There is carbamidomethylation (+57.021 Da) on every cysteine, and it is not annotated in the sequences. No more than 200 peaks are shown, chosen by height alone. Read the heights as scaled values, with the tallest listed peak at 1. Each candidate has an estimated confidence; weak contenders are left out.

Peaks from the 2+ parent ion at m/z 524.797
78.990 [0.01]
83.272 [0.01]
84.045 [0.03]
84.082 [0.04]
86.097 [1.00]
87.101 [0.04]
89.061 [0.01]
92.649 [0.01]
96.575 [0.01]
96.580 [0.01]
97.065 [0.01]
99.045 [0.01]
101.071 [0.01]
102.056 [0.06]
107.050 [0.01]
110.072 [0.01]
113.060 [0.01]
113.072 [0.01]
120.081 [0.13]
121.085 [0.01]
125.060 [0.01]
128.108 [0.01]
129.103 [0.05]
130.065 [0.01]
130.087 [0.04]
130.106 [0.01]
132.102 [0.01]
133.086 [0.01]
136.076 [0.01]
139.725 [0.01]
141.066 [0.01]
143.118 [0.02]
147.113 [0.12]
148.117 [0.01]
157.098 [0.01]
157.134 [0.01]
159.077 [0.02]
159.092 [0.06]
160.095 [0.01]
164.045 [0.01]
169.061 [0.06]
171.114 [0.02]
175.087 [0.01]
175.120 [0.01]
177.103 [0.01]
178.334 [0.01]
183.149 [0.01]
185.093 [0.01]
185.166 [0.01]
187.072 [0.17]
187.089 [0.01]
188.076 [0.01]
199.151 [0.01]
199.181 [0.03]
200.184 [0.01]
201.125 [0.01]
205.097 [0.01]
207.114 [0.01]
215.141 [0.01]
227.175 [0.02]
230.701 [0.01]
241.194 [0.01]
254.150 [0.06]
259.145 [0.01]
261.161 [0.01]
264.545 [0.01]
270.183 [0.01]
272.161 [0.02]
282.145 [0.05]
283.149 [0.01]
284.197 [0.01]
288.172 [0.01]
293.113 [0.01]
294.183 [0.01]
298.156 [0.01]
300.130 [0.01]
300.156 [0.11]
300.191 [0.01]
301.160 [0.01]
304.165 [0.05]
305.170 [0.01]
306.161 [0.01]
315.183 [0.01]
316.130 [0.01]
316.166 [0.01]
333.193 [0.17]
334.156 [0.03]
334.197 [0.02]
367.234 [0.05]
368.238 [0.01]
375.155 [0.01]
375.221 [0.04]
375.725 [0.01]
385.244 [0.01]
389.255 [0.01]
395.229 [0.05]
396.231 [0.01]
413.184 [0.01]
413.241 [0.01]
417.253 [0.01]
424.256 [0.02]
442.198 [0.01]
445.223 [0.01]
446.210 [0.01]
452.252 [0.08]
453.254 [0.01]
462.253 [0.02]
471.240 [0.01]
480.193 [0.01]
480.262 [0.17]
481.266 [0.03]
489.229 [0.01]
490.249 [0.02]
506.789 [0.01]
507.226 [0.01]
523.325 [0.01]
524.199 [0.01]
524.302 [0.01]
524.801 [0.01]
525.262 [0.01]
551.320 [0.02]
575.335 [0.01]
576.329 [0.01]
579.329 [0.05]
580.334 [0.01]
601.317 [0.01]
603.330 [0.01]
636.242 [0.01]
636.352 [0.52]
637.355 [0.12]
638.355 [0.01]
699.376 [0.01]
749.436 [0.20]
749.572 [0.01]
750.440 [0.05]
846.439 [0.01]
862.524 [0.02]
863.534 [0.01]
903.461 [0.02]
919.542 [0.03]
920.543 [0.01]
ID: EGLLGVFWK 99%
PTMs: none
Molecular formula: C52H77N11O12
Monoisotopic mass: 1047.5753 Da
Bonds covered: 8 of 8
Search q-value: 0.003
Assignments: 84.05 (imm(E-18)); 84.08 (imm(K-17)); 86.10 (imm(L/I)); 87.10 (imm(L/I) iso1); 102.06 (a1); 120.08 (imm(F)); 121.09 (imm(F) iso1); 129.10 (y1-18); 130.09 (y1-17); 130.11 (y1-18 iso1); 143.12 (int. GL-28); 147.11 (y1); 148.12 (y1 iso1); 157.10 (int. GV); 159.08 (a2); 159.09 (imm(W)); 160.10 (imm(W) iso1); 169.06 (b2-18); 171.11 (int. GL); 187.07 (b2); 188.08 (b2 iso1); 199.18 (int. LL-28); 200.18 (int. LL-28 iso1); 227.18 (int. LL); 270.18 (int. LGV); 272.16 (a3); 282.15 (b3-18); 283.15 (b3-18 iso1); 284.20 (int. GLL); 300.16 (b3); 301.16 (b3 iso1); 304.17 (int. GVF); 305.17 (int. GVF iso1); 306.16 (int. FW-28); 315.18 (y2-18); 316.17 (y2-17); 333.19 (y2); 334.16 (int. FW); 334.20 (y2 iso1); 375.22 (y6^2+); 375.73 (y6^2+ iso1); 385.24 (a4); 395.23 (b4-18); 396.23 (b4-18 iso1); 413.24 (b4); 417.25 (int. LGVF); 452.25 (b5-18); 453.25 (b5-18 iso1); 462.25 (y3-18); 480.26 (y3); 481.27 (y3 iso1); 490.25 (int. GVFW); 551.32 (b6-18); 579.33 (y4); 580.33 (y4 iso1); 636.35 (y5); 637.36 (y5 iso1); 638.36 (y5 iso2); 749.44 (y6); 750.44 (y6 iso1); 862.52 (y7); 863.53 (y7 iso1); 919.54 (y8); 920.54 (y8 iso1)

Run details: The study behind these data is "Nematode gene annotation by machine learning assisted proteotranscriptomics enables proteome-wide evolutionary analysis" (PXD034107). The sample is from Caenorhabditis elegans. Experimental condition: fraction: gel slice 7. Protease used: trypsin. Instrument: Q Exactive (fragmentation by HCD).